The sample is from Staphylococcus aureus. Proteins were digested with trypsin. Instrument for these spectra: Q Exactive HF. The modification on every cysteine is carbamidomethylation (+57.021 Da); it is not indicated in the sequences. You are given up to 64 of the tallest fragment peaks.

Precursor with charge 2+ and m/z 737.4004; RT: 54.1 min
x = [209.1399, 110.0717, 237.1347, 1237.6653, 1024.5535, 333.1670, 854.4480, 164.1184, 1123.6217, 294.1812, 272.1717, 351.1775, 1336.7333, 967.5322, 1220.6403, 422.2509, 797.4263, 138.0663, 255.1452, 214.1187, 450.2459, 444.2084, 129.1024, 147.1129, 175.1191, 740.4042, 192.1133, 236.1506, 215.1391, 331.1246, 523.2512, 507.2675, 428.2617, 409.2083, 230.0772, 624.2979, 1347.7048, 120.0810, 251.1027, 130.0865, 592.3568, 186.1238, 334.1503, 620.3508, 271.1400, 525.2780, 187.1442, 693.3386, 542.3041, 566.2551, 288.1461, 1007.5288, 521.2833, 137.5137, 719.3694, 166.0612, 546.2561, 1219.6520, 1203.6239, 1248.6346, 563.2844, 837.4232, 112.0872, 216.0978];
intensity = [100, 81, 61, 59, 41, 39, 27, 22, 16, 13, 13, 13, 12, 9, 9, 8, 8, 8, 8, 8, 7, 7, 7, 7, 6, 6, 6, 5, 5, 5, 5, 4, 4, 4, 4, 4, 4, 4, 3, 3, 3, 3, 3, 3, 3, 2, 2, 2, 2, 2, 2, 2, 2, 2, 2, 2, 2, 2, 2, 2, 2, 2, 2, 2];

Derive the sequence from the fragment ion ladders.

Precursor (2+) at m/z 737.4004: neutral mass 1472.786 Da.

For the y series, read from the C-terminus and start from water plus a proton (19.018):
y1 175.1191: +156.1013 = R
y2 272.1717: +97.0526 = P
y(n) 428.2617: +156.0900 = a mass that would fit R, or G + V
y(n) 542.3041: +114.0424 = N
y(n) 740.4042: +198.1001 = a mass that would fit P + T
y(n) 797.4263: +57.0221 = G
y(n) 854.4480: +57.0217 = G
y(n) 967.5322: +113.0842 = L/I
y(n) 1024.5535: +57.0213 = G
y(n) 1123.6217: +99.0682 = V
y(n) 1237.6653: +114.0436 = N
y(n) 1336.7333: +99.0680 = V
Gap from the last y ion to MH+: 137.06 = H

b series, read from the N-terminus, starting from a proton (1.007):
b2 237.1347: +236.1274 = a mass that would fit H + V
b3 351.1775: +114.0428 = N
b4 450.2459: +99.0684 = V
b5 507.2675: +57.0216 = G
b6 620.3508: +113.0833 = L/I

Putting the steps together: HVNVGLGG[198.1001]N[156.0900]PR. This is not a full sequence. Any L could be I.

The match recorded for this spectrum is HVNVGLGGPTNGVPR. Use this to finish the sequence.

PT accounts for the 198.1001 gap (calc. 198.100).
GV accounts for the 156.0900 gap (calc. 156.090).
Its calculated mass is 1472.785 Da, and the precursor gives 1472.786.

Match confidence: 99%
Ion assignments: [(110.0717, "H immonium"), (112.0872, "R-17 immonium"), (175.1191, "y1"), (186.1238, "internal VN-28"), (209.1399, "a2"), (214.1187, "internal VN"), (216.0978, "internal TN"), (237.1347, "b2"), (255.1452, "y2-17"), (271.1400, "internal NVG"), (272.1717, "y2"), (333.1670, "b3-18"), (334.1503, "b3-17"), (351.1775, "b3"), (422.2509, "a4"), (428.2617, "y4"), (450.2459, "b4"), (507.2675, "b5"), (525.2780, "y5-17"), (542.3041, "y5"), (592.3568, "a6"), (620.3508, "b6"), (740.4042, "y7"), (797.4263, "y8"), (837.4232, "y9-17"), (854.4480, "y9"), (967.5322, "y10"), (1007.5288, "y11-17"), (1024.5535, "y11"), (1123.6217, "y12"), (1219.6520, "y13-18"), (1220.6403, "y13-17"), (1237.6653, "y13"), (1336.7333, "y14")]